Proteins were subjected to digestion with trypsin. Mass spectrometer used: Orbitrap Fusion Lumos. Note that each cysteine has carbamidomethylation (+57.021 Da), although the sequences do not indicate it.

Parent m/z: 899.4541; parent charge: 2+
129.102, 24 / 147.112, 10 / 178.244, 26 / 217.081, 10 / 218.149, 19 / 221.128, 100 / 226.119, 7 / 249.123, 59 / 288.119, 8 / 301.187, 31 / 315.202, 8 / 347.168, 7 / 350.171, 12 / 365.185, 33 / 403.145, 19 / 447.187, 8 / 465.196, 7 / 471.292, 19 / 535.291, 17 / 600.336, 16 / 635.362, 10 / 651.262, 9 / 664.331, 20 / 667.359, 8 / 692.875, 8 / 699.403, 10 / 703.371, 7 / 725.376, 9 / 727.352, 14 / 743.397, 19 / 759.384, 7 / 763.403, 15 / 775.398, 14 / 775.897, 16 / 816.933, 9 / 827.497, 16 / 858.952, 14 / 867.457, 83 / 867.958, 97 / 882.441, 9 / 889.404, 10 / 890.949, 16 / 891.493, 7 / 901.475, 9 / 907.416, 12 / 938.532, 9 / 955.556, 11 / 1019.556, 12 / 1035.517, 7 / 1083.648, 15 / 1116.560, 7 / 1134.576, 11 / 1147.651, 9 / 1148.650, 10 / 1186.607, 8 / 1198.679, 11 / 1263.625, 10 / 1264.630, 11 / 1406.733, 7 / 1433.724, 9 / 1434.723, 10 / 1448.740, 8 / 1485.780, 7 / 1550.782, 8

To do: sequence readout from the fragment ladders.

Given a precursor m/z of 899.4541 and a charge of 2+, the neutral mass equals 1796.894 Da.

y ladder as read from the C-terminus, with water plus a proton (19.018) as the base:
y1 147.112: +128.094 = K
y2 218.149: +71.037 = A
y3 365.185: +147.036 = M(+15.99)
y5 535.291: +170.106 = a gap that may be A + V, or G + L/I (this step gives no order)
y6 664.331: +129.040 = E
y7 763.403: +99.072 = V
y8 891.493: +128.090 = K
y9 1019.556: +128.063 = Q
y10 1147.651: +128.095 = K
y? 1448.740: +301.089 = a gap that may be D + W (this step gives no order)
Spacing between the final y ion and MH+: 349.16 = a gap that may be W + Y (this step gives no order)

Series: b; read from: N-terminus; start: a proton (1.007):
b2 249.123: +248.116 = a gap that may be F + T (this step gives no order)
b3 350.171: +101.048 = T
b4 465.196: +115.025 = D
b? 651.262: +186.066 = a gap that may be W, or A + D, or E + G (this step gives no order)
b? 907.416: +256.154 = a gap that may be K + Q (this step gives no order)
b? 1035.517: +128.101 = K
b? 1134.576: +99.059 = V
b? 1263.625: +129.049 = E
b? 1433.724: +170.099 = a gap that may be A + V, or G + L/I (this step gives no order)
From the final b ion to the full peptide (MH+, water subtracted): 346.17 = an unassigned stretch

These steps get as far as <gap 248.116>TD<gap 186.066>KQKVE<gap 170.099>M(+15.99)AK, leaving the gaps open.

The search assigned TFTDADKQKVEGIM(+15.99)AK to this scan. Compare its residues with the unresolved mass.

Gap 248.116 -> TF (248.116)
Gap 186.066 -> AD (186.064)
Gap 170.099 -> GI (170.106)
Its calculated mass is 1796.898 Da, and the precursor gives 1796.894.

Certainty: 0.99
Peak assignments: 129.102 [y1-H2O], 147.112 [y1], 217.081 [internal TD], 218.149 [y2], 221.128 [a2], 249.123 [b2], 288.119 [internal TDA], 301.187 [y3-CH4SO], 350.171 [b3], 365.185 [y3], 403.145 [internal TDAD], 447.187 [b4-H2O], 465.196 [b4], 471.292 [y5-CH4SO], 535.291 [y5], 600.336 [y6-CH4SO], 635.362 [y12-CH4SO^2+], 651.262 [b6], 664.331 [y6], 667.359 [y12^2+], 699.403 [y7-CH4SO], 743.397 [y14-CH4SO^2+], 763.403 [y7], 775.398 [y14^2+], 775.897 [y14^2+ iso1], 827.497 [y8-CH4SO], 867.457 [prec-CH4SO^2+], 867.958 [prec-CH4SO^2+ iso1], 889.404 [b8-H2O], 890.949 [prec-NH3^2+], 891.493 [y8], 907.416 [b8], 955.556 [y9-CH4SO], 1019.556 [y9], 1035.517 [b9], 1083.648 [y10-CH4SO], 1116.560 [b10-H2O], 1134.576 [b10], 1147.651 [y10], 1148.650 [y10 iso1], 1198.679 [y11-CH4SO], 1263.625 [b11], 1264.630 [b11 iso1], 1433.724 [b13], 1434.723 [b13 iso1], 1448.740 [y13]